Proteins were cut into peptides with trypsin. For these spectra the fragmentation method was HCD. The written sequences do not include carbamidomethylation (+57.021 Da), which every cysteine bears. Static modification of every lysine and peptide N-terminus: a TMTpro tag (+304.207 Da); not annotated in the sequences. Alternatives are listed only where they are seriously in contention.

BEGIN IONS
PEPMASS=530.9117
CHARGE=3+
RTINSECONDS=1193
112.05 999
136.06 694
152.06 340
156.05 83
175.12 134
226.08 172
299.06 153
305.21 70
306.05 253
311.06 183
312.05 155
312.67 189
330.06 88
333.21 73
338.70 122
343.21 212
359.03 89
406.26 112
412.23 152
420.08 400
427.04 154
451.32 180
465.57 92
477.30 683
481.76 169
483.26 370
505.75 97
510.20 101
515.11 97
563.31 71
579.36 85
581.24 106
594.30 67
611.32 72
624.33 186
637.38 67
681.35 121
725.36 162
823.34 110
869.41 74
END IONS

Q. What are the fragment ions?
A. 175.12 = y1, 343.21 = y3, 510.20 = y4, 581.24 = y5, 823.34 = y7, 406.26 = b1, 477.30 = b2, 624.33 = b3, 681.35 = b4, 412.23 = y4-H3PO4, 483.26 = y5-H3PO4, 611.32 = y6-H3PO4, 725.36 = y7-H3PO4, 869.41 = y9-H3PO4, 305.21 = cleaved tag

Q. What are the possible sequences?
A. TAM[Oxidation]GSNQAS[Phospho]PAR
Posterior probability: 0.98

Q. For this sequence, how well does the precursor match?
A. The computed m/z is 530.9137; the error is therefore -3.8 ppm.

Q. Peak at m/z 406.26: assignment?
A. That's b1 at m/z 406.26, in other words the first residue (T), charge 1+.